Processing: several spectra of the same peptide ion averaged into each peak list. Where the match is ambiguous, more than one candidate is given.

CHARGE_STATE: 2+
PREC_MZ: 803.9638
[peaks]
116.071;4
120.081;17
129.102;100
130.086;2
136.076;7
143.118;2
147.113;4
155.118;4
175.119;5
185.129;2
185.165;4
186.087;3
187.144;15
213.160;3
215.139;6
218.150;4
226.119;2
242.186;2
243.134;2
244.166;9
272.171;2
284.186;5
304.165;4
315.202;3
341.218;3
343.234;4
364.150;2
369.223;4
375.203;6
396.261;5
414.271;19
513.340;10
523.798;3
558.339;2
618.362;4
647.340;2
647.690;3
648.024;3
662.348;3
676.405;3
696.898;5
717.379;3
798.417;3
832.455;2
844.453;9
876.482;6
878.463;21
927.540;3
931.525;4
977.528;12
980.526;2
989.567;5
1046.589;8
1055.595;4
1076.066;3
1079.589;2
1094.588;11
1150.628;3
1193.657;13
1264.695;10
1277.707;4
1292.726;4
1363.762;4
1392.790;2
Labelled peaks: 116.071 -> y1 +P, 244.166 -> y2 +K, 315.202 -> y3 +A, 618.362 -> y6 +GFV, 931.525 -> y9 +EAI, 1094.588 -> y10 +Y, 1264.695 -> y12 +AV, 1392.790 -> y13 +K, 696.898 -> y13++, 215.139 -> b2 +TL, 343.234 -> b3 +K, 414.271 -> b4 +A, 513.340 -> b5 +V, 676.405 -> b6 +Y, 876.482 -> b8 +EA, 989.567 -> b9 +I, 1046.589 -> b10 +G, 523.798 -> b10++, 1193.657 -> b11 +F, 1292.726 -> b12 +V, 1363.762 -> b13 +A, 396.261 -> b4-H2O, 187.144 -> a2, 185.129 -> int. AI, 242.186 -> int. LK, 304.165 -> int. GFV, 364.150 -> int. YEA, 375.203 -> int. GFVA, 120.081 -> imm(F), 136.076 -> imm(Y)
Suggested sequence: TLKAVYEAIGFVAKP
Probability correct: 0.99
Mods: none
Formula: C77H123N17O20
Share of listed intensity explained: 46%
Bond coverage: 12 of 14
From protein: Tryptophan--tRNA ligase (trpS, P00954)
Protein positions: 320-334
Taxon: Escherichia coli
Order taken from the database: T1-L2, E7-A8

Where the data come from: The sample material stems from Escherichia coli. Ion dissociation was performed by HCD.